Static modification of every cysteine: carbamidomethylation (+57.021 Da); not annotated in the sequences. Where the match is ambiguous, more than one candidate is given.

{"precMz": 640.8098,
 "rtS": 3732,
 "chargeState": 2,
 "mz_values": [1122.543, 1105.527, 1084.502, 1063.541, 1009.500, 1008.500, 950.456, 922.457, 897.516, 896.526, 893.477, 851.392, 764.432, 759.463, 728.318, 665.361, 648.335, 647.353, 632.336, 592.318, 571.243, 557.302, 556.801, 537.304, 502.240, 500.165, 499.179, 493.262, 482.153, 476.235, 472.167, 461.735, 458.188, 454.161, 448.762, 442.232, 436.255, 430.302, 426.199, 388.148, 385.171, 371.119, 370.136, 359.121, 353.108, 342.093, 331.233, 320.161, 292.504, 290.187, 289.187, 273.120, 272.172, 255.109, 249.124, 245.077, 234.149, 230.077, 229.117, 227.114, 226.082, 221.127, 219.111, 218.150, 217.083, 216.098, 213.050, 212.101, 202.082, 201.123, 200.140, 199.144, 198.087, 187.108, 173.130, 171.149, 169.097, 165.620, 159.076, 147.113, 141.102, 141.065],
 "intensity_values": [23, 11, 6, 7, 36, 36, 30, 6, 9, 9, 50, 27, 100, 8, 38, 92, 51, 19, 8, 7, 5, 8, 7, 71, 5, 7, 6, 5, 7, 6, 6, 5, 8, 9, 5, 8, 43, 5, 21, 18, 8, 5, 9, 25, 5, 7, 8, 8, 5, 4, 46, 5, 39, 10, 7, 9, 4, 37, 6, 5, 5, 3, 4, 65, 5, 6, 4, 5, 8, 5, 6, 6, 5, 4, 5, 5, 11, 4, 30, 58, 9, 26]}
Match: GTNDEVQTFAAK
Confidence in the match: high, 99%
Elemental formula: C54H85N15O21 | Precursor error: +0.5 ppm | Backbone bonds with an ion: 10 of 11 | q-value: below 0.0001 | Source protein: Glutathione peroxidase (bsaA, Q6MLR0) | Residues: 127-138 | Organism: Bdellovibrio bacteriovorus | Observed mass: 1279.605 Da
Annotated peaks: y1 +K = 147.113, y2 +A = 218.150, y3 +A = 289.187, y4 +F = 436.255, y5 +T = 537.304, y6 +Q = 665.361, y7 +V = 764.432, y8 +E = 893.477, y9 +D = 1008.500, y10 +N = 1122.543, b2 +GT = 159.076, b3 +N = 273.120, b4 +D = 388.148, y2-H2O = 200.140, y2-NH3 = 201.123, y6-H2O = 647.353, y6-NH3 = 648.335, b2-H2O = 141.065, b3-H2O = 255.109, b4-H2O = 370.136, b4-NH3 = 371.119, b5-H2O = 499.179, b5-NH3 = 500.165, internal TN-H2O = 198.087, internal ND-CO = 202.082, internal TN = 216.098, internal DE-CO = 217.083, internal FA = 219.111, internal TF-CO = 221.127, internal EV = 229.117, internal ND = 230.077, internal DE = 245.077, internal TF = 249.124, internal TFA = 320.161, internal NDE = 359.121, internal NDEV = 458.188, y9 M+1 = 1009.500

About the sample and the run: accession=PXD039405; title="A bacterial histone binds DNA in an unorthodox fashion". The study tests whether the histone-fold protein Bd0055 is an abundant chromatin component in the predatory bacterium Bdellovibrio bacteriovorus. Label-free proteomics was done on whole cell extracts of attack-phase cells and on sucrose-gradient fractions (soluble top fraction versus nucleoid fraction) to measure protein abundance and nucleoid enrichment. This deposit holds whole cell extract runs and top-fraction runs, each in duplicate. Digestion of the proteins employed trypsin. MS2 fragmentation method: HCD.